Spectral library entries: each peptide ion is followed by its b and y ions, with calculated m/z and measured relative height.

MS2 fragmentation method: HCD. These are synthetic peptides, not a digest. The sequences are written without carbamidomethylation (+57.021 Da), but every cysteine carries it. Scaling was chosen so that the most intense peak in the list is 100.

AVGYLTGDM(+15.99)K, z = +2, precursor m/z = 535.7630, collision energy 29
147.113: 1 y1
171.113: 44 b2
228.134: 16 b3
294.148: 20 y2
340.668: 2 y6(2+)
391.198: 6 b4
409.175: 3 y3
422.199: 1 y7(2+)
466.197: 17 y4
500.244: 2 y9(2+)
567.244: 44 y5
680.328: 43 y6
843.392: 10 y7
900.413: 100 y8
999.482: 2 y9

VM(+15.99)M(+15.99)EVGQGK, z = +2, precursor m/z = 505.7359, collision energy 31
147.113: 38 y1
204.134: 28 y2
247.111: 34 b2
332.193: 4 y3
382.684: 4 y7(2+)
389.214: 41 y4
394.146: 4 b3
456.202: 73 y8(2+)
488.283: 31 y5
523.189: 15 b4
617.325: 26 y6
622.258: 12 b5
764.361: 100 y7
911.396: 17 y8

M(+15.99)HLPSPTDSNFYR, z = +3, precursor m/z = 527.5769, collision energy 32
175.119: 22 y1
243.129: 24 y3(2+)
285.102: 54 b2
338.182: 19 y2
390.689: 4 b7(2+)
398.186: 100 b3
485.251: 35 y3
491.719: 8 b9(2+)
495.238: 4 b4
500.230: 21 y8(2+)
582.270: 68 b5
599.294: 35 y4
686.326: 63 y5
801.353: 70 y6
902.400: 33 y7
982.430: 9 b9
999.453: 4 y8

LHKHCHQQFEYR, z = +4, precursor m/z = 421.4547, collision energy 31
175.119: 23 y1
226.116: 1 b5(3+)
251.150: 35 b2
307.650: 3 y4(2+)
314.489: 11 b7(3+)
336.495: 1 y7(3+)
338.182: 100 y2
357.175: 11 b8(3+)
379.245: 2 b3
407.200: 16 b6(2+)
449.212: 29 b10(3+)
467.225: 65 y3
471.230: 24 b7(2+)
478.223: 4 y10(3+)
523.909: 25 y11(3+)
535.259: 26 b8(2+)
584.254: 4 y8(2+)
608.793: 4 b9(2+)
614.293: 44 y4
652.783: 10 y9(2+)
673.315: 2 b10(2+)
716.831: 5 y10(2+)
742.352: 9 y5
813.394: 2 b6
870.410: 5 y6
1007.469: 2 y7
1167.500: 2 y8